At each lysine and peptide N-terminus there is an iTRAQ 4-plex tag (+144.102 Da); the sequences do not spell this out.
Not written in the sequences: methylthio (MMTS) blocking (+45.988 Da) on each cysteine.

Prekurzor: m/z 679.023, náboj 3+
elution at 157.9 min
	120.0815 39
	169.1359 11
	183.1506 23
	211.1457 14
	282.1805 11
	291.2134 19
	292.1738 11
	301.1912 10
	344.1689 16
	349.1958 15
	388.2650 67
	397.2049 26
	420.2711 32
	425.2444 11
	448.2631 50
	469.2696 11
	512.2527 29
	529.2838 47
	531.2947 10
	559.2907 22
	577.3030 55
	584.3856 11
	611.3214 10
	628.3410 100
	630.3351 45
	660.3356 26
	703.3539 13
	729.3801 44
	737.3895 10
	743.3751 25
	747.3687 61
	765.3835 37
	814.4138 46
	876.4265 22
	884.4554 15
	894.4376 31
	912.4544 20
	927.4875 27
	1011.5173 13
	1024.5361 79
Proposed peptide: FGVETSFVPLADVPAWR (prob. 99%)
Mods: only the fixed ones
Chemical formula: C94[13C]3H143N22[15N]O25
Bonds covered: 11 of 16
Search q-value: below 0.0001
Measured neutral mass: 2034.047 Da
Residues whose order the peaks leave open: T5-S6, D12-V13, P14-R17
Fragment matches: 120.08 = imm(F) | 282.18 = int(PLA) | 292.17 = b1+ | 344.17 = y2-NH3+ | 349.20 = b2+ | 397.20 = int(PLAD) | 420.27 = a3+ | 448.26 = b3+ | 512.25 = y4-NH3+ | 529.28 = y4+ | 559.29 = b4-H2O+ | 577.30 = b4+ | 611.32 = y5-NH3+ | 660.34 = b5-H2O+ | 737.39 = a6+ | 743.38 = y6+ | 747.37 = b6-H2O+ | 765.38 = b6+ | 814.41 = y7+ | 884.46 = a7+ | 894.44 = b7-H2O+ | 912.45 = b7+ | 927.49 = y8+ | 1011.52 = b8+

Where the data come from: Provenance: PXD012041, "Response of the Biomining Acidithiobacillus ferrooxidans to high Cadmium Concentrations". Source organism: Acidithiobacillus ferrooxidans ATCC 53993. The sample: strain: ATCC 53993; material: cells; itraq mix: control (114), adapted to 100 mM CdSO4 (115), 60 min shock in 75 mM CdSO4 (116). enzyme=trypsin. Source instrument: TripleTOF 5600.